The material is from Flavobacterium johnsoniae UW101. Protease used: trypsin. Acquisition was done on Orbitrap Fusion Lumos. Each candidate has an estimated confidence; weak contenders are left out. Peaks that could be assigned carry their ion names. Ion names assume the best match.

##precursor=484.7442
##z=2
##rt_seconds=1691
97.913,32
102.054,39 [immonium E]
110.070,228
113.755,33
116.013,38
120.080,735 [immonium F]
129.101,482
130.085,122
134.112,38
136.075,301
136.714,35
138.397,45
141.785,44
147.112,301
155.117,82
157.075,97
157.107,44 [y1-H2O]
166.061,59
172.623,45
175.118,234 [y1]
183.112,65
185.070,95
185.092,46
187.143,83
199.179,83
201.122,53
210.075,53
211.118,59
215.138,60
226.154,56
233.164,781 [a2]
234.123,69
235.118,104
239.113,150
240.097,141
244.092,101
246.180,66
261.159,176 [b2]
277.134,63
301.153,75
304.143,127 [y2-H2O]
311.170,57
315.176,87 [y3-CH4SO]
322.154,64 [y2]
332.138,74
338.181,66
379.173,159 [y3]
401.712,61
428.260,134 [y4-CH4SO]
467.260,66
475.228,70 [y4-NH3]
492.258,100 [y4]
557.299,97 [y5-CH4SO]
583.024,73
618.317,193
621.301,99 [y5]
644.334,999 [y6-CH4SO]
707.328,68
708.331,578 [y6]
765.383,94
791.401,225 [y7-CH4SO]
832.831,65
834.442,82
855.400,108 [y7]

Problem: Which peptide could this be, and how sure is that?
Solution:
1) LFSEIGM[Oxidation]R (99%)

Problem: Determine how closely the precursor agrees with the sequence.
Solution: The error is -6.0 ppm, given a calculated m/z of 484.7471.